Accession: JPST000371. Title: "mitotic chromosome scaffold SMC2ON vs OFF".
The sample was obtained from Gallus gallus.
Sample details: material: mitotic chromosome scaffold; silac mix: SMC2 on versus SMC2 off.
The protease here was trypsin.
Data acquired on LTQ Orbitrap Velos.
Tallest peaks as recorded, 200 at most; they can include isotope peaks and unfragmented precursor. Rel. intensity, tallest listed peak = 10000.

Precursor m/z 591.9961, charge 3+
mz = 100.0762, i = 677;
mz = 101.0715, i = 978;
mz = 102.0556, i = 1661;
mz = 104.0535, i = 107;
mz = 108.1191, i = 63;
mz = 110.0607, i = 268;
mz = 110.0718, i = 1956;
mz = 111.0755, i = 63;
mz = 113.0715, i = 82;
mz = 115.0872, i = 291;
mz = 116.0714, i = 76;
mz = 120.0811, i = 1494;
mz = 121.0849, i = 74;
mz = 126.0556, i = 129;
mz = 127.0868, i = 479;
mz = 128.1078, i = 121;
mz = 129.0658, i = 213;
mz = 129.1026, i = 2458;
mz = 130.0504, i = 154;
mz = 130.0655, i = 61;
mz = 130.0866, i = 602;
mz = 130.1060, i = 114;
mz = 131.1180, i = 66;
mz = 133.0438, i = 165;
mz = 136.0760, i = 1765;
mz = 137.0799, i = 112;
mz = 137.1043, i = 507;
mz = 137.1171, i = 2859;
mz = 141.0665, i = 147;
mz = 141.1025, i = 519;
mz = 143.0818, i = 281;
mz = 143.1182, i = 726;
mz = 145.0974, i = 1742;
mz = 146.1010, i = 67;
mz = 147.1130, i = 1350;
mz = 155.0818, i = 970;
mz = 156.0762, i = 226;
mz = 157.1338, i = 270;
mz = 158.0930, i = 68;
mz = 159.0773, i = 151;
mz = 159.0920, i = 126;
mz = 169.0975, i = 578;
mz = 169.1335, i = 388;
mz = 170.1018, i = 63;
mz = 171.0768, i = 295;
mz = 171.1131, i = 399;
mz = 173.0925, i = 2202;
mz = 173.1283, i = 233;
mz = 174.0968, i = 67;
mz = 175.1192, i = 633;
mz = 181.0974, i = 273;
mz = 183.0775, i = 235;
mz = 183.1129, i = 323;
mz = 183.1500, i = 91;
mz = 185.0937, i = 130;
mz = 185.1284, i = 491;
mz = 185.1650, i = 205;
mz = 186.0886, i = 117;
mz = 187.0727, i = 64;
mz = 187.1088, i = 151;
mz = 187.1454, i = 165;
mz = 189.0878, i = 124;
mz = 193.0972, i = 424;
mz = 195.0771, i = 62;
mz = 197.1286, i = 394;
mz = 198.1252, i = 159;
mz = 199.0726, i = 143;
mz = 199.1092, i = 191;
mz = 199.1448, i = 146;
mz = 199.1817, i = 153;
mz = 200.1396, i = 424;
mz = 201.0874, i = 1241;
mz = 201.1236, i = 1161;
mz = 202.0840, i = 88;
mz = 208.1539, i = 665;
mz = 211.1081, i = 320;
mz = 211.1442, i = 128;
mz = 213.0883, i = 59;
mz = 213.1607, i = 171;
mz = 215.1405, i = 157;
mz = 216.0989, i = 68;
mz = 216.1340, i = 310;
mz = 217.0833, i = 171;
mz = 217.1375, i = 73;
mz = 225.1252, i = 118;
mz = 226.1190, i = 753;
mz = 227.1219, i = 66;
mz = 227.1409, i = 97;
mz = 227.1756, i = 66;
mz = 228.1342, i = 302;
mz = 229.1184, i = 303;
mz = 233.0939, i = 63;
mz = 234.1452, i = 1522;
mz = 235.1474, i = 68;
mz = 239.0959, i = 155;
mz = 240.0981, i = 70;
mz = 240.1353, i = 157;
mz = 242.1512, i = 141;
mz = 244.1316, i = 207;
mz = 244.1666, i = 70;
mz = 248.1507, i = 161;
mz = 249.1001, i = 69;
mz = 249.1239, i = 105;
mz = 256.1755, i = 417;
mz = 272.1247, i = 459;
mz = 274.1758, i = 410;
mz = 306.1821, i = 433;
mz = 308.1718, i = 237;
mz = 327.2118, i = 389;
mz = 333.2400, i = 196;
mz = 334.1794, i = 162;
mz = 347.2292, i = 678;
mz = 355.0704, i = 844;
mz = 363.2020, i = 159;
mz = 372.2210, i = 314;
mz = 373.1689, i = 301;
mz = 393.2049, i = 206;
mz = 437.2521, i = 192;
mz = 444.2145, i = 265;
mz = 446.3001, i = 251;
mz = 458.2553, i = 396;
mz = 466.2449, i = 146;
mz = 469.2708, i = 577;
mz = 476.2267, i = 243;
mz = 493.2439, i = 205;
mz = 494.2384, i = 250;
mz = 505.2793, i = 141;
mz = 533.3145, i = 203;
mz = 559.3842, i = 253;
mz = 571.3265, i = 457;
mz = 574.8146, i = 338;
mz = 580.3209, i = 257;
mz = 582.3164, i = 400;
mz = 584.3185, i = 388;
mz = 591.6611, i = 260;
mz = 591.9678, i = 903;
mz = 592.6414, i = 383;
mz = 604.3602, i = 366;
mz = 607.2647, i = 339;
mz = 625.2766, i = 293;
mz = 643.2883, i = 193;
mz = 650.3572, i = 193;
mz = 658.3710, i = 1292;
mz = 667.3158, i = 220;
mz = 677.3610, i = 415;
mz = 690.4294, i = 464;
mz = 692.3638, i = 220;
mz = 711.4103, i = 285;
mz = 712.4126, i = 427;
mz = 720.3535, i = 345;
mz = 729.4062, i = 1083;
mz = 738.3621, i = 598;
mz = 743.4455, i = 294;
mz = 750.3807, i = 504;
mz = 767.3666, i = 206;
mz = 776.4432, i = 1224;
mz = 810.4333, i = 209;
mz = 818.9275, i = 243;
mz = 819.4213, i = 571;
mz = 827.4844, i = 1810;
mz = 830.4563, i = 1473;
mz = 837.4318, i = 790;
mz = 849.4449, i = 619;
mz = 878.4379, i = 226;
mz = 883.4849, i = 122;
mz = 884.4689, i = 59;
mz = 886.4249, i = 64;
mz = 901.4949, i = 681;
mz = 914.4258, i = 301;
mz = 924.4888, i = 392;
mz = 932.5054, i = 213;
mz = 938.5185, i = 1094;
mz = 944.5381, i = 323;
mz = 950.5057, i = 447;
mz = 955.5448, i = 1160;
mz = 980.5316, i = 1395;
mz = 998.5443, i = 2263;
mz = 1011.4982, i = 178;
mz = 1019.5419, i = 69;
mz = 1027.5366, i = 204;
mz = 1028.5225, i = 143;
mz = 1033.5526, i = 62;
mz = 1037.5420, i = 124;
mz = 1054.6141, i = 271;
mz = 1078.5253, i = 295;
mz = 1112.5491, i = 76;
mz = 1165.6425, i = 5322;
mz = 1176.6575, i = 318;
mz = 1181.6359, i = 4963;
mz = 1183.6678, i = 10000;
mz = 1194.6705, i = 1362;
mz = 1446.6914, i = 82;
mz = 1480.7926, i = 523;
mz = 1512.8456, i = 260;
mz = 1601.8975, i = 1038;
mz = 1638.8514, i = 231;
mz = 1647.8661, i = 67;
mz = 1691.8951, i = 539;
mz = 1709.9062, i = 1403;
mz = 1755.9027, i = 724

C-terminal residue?
Lysine, written K.

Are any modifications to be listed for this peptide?
Yes, modified as follows: a heavy SILAC label on K6 and a heavy SILAC label on K18.

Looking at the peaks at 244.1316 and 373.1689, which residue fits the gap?
The spacing comes out at 129.0373. That corresponds to glutamate (E), residue mass 129.0426.

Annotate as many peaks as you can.
256.1755 [y(2) +TK(+8)] | 327.2118 [y(3) +A] | 458.2553 [y(4) +M] | 658.3710 [y(6) +SL] | 729.4062 [y(7) +A] | 830.4563 [y(8) +T] | 901.4949 [y(9) +A] | 998.5443 [y(10) +P] | 1194.6705 [y(12) +PV] | 1601.8975 [y(16)] | 173.0925 [b(2) +AT] | 244.1316 [b(3) +A] | 373.1689 [b(4) +E] | 444.2145 [b(5) +A] | 580.3209 [b(6) +K(+8)] | 776.4432 [b(8) +PV] | 437.2521 [b(9)²⁺ +P] | 944.5381 [b(10) +A] | 810.4333 [b(17)²⁺] | 137.1171 [y(1)-H2O] | 883.4849 [y(9)-H2O] | 884.4689 [y(9)-NH3] | 980.5316 [y(10)-H2O] | 1176.6575 [y(12)-H2O] | 1512.8456 [y(15)-H2O] | 155.0818 [b(2)-H2O] | 226.1190 [b(3)-H2O] | 650.3572 [b(14)-NH3²⁺] | 145.0974 [a(2)] | 216.1340 [a(3)] | 272.1247 [internal AEA] | 333.2400 [internal K(+8)PV] | 102.0556 [imm E] | 104.0535 [imm M] | 146.1010 [a(2) M+1] | 174.0968 [b(2) M+1] | 217.1375 [a(3) M+1] | 227.1219 [b(3)-H2O M+1]

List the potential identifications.
ATAEAK(+8)PVPATASLMATK(+8)
Match confidence: 0.99

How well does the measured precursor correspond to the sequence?
The calculated value is m/z 591.9965, and the resulting error is -0.7 ppm.

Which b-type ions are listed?
b2, b3, b4, b5, b6, b8, b9, b10 and b17.

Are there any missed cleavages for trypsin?
No missed sites.